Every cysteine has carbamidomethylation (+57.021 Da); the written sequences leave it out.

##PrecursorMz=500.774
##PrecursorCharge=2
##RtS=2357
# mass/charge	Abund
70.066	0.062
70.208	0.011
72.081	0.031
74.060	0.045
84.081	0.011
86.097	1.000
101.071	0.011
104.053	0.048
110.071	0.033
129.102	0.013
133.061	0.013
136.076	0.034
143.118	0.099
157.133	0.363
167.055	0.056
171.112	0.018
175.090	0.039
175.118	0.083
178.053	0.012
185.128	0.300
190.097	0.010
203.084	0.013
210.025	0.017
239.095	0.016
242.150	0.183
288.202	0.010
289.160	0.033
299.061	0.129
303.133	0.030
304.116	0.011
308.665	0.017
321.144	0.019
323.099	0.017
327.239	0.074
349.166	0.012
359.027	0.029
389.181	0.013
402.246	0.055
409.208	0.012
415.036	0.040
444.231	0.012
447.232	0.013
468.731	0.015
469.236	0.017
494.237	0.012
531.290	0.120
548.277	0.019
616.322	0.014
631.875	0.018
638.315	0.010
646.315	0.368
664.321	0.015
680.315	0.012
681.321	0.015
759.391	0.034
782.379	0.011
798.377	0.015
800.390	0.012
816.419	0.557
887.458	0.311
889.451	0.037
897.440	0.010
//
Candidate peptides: {"IAGIDEINR": 0.99}
Mods: none; Elemental formula: C42H73N13O15; Monoisotopic mass: 999.5349 Da; Share of listed intensity explained: 76%; Bonds covered: 8 of 8; From protein: C-phycocyanin alpha subunit (cpcA, Q54715); Residues: 112-120; Organism: Synechocystis sp.; Neutral mass: 999.533 Da; Residues the ladder does not order: none
Fragment assignments: 86.097: imm L/I, 816.419: y7, 646.315: y5, 157.133: a2, 887.458: y8, 185.128: b2, 242.150: b3, 531.290: y4, 143.118: int GI-CO, 175.118: y1, 402.246: y3, 759.391: y6, 289.160: y2, 171.112: int GI, 444.231: y8²⁺

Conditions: Taxonomy: Synechocystis sp. PCC 6803 substr. GT-S. The study aims to model the structure of the cyanobacterial phycobilisome core and its coupling to the photosystems. Isolated phycobilisome core preparations were cross-linked with an isotope-coded cross-linker, and the cross-links were identified by mass spectrometry. The cross-link restraints were combined with homology modeling. Recorded for this sample: treatment: BS3 chemical cross-linking. Peptides were produced with trypsin as the protease. Instrument = Q Exactive HF.